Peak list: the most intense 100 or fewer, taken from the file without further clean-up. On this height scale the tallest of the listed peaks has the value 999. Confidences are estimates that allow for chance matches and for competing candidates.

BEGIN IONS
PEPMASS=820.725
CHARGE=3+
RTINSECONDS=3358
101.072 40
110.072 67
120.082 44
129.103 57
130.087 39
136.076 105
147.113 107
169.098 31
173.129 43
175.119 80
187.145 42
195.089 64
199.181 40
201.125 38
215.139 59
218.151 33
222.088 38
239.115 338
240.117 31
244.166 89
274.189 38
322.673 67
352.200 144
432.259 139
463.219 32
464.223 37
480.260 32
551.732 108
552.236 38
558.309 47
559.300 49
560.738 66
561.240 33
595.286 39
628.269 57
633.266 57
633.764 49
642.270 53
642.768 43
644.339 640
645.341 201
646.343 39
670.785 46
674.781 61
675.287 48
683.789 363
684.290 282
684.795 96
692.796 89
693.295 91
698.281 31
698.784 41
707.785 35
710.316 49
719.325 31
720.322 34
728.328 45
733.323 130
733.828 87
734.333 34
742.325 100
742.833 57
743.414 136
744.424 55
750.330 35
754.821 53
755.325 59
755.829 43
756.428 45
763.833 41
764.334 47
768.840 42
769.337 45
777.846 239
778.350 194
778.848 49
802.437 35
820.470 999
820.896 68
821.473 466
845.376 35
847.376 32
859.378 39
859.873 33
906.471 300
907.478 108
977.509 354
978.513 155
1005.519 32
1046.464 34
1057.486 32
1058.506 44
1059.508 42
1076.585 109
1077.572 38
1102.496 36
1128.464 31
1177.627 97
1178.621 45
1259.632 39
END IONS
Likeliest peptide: THIQDN[Deamidated]HDGTYTVAYVPDVTGR (confidence 98%)
Modifications: deamidation on N6 | Monoisotopic mass: 2459.1353 Da | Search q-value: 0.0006 | Organism: Homo sapiens | Order not fixed by the main ion series: T1-H2, D8-T10, P17-D18, V19-G21
Peak identities:
101.072: Imm-Q
110.072: Imm-H
136.076: Imm-Y
173.129: int(TV-CO)
175.119: y1
201.125: int(TV)
239.115: b2
240.117: b2 isotope
322.673: y6++
352.200: b3
432.259: y4
480.260: b4
551.732: b10-H2O++
552.236: b10-H2O++ isotope
560.738: b10++
561.240: b10++ isotope
595.286: b5
633.266: b11-H2O++
633.764: b11-H2O++ isotope
642.270: b11++
642.768: b11++ isotope
644.339: y6
645.341: y6 isotope
646.343: y6 2nd isotope
683.789: b12-H2O++
684.290: b12-H2O++ isotope
684.795: b12-H2O++ 2nd isotope
692.796: b12++
693.295: b6-NH3
710.316: b6
733.323: b13-H2O++
733.828: b13-H2O++ isotope
734.333: b13-H2O++ 2nd isotope
742.325: b13++
742.833: b13++ isotope
743.414: y7
744.424: y7 isotope
768.840: b14-H2O++
769.337: b14-NH3++
777.846: b14++
778.350: b14++ isotope
778.848: b14++ 2nd isotope
847.376: b7
859.378: b15++
859.873: b15++ isotope
906.471: y8
907.478: y8 isotope
977.509: y9
978.513: y9 isotope
1046.464: y19-NH3++
1076.585: y10
1177.627: y11
1178.621: y11 isotope

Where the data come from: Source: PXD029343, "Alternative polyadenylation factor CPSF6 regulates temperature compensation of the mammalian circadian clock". The biological material was derived from Homo sapiens. Conditions of this sample: strain: U-2 OS; material: cells. enzyme=trypsin. The measurements used Q Exactive HF as the mass spectrometer and HCD for fragmentation.